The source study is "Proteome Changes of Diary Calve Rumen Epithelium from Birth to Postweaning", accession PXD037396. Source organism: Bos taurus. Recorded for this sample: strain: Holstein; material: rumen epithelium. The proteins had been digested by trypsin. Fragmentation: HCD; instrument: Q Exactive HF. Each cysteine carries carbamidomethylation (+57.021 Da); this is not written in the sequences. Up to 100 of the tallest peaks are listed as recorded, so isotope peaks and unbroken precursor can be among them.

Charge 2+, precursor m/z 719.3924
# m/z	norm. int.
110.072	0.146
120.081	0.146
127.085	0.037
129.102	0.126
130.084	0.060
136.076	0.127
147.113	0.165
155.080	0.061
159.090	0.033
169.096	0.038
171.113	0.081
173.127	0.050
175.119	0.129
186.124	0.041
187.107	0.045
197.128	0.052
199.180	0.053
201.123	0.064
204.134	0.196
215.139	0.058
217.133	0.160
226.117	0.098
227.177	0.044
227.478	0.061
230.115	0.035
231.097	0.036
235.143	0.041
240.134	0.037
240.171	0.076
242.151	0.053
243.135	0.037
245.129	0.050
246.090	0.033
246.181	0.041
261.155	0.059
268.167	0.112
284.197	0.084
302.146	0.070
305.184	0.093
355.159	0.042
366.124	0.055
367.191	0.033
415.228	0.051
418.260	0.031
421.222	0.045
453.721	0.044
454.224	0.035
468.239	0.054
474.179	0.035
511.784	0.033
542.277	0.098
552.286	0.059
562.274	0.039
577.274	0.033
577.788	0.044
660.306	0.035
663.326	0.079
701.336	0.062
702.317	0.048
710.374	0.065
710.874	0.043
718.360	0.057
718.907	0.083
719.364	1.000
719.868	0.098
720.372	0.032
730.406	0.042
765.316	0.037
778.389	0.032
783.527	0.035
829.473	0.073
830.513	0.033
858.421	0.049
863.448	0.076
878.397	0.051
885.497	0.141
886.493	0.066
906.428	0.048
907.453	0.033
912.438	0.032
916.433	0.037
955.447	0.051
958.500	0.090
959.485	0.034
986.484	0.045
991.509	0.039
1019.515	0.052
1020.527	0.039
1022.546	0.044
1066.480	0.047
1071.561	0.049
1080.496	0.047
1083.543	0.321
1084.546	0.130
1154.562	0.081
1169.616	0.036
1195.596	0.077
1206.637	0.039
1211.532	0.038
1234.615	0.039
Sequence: LGLAPQIQDLYGK with a sodium ion in place of a proton (+21.982 Da); the site is not settled (confidence 0.90)
Protein match: Ras GTPase-activating-like protein IQGAP1 (IQGAP1, A0A3Q1MIB0); Protein's organism: Bos taurus; Measured neutral mass: 1436.770 Da
Fragment assignments: y_1 147.113; y_2 204.134; y_3 367.191; y_7 858.421; y_8 986.484; y_9 1083.543; y_9(2+) 542.277; y_10 1154.562; y_10(2+) 577.788; b_2 171.113; b_3 284.197; b_9 958.500; b_10 1071.561; y_1-18 129.102; y_1-17 130.084; y_2-18 186.124; y_2-17 187.107; parent-18(2+) 710.374; internal-GLA 242.151; imm. Y 136.076; parent-18(2+) isotope 710.874; y_9 isotope 1084.546